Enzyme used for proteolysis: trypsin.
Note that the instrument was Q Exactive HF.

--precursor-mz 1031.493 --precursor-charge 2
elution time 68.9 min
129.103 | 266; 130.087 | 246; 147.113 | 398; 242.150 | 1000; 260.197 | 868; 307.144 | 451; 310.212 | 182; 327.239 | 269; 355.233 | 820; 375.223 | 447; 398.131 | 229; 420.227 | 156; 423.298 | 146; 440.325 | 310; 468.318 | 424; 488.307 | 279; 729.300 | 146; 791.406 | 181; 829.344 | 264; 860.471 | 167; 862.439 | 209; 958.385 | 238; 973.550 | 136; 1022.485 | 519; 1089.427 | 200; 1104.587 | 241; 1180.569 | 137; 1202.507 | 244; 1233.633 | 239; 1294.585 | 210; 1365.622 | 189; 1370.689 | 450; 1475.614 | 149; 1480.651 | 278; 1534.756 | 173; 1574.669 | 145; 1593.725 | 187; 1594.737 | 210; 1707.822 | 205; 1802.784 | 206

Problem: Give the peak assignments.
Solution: 147.113 is y1 +K; 260.197 is y2 +L; 375.223 is y3 +D; 488.307 is y4 +I; 860.471 is y8; 973.550 is y9 +I; 1104.587 is y10 +M; 1233.633 is y11 +E; 1370.689 is y12 +H; 829.344 is b7; 958.385 is b8 +E; 1089.427 is b9 +M; 1202.507 is b10 +I; 1475.614 is b13 +ESG; 1574.669 is b14 +V; 1802.784 is b16 +ID; 129.103 is y1-H2O; 130.087 is y1-NH3; 398.131 is b4-H2O; 729.300 is b13-H2O²⁺; 1022.485 is parent-H2O²⁺

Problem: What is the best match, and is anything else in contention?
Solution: EGNDLYHEMIESGVIDLK (very high)

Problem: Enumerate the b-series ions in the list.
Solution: b7, b8, b9, b10, b13, b14 and b16.

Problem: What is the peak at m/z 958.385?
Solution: The ion at m/z 958.385 is b8, corresponding to the first 8 residues (EGNDLYHE), charge 1+.

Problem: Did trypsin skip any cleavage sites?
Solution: No.

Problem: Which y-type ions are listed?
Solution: y1, y2, y3, y4, y8, y9, y10, y11 and y12.